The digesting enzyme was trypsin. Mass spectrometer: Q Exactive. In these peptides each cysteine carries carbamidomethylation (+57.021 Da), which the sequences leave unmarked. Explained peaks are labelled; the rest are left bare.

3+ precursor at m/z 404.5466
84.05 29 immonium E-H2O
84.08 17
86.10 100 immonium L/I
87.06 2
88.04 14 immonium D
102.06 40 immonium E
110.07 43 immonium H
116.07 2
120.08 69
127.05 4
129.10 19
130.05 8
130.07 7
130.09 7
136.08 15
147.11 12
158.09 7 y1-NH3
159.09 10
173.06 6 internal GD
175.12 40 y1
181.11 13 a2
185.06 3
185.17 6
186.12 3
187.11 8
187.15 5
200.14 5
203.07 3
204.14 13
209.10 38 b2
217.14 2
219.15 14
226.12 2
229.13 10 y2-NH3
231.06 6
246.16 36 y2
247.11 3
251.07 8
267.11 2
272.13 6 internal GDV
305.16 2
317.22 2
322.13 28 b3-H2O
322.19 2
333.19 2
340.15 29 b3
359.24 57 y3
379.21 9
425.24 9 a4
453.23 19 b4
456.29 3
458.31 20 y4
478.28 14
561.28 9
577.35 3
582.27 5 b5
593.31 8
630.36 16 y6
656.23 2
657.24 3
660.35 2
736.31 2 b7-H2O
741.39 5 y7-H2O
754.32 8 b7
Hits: {"HAMIEGDVIAR": 0.99}
Formula: C51H86N16O16S | Share of listed intensity explained: 65% | Bonds covered: 8 of 10 | Measured neutral mass: 1210.618 Da | Order not fixed by the main ion series: H1-A2, G6-D7